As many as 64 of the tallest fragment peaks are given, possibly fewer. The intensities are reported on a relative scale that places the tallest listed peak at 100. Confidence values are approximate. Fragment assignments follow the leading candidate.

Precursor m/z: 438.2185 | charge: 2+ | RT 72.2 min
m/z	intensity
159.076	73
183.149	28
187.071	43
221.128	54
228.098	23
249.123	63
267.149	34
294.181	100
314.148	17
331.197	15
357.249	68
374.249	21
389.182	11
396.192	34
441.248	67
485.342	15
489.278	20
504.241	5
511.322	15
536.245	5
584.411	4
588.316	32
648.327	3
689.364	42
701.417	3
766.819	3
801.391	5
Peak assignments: y2+ 294.181 | y3+ 441.248 | y4+ 588.316 | y5+ 689.364 | b2+ 187.071 | a2+ 159.076 | int(TF-CO) 221.128 | int(TF) 249.123 | int(TFF) 396.192
Best hit: GETFFFK 0.98
Chemical formula: C44H58N8O11
Theoretical neutral mass: 874.4225 Da
Neutral mass: 874.422 Da
Order taken from the database: G1-E2, F6-K7

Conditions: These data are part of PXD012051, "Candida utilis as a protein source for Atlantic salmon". Sample species: Salmo salar. Sample conditions: material: blood plasma. The proteins underwent trypsin digestion. Which instrument? Q Exactive.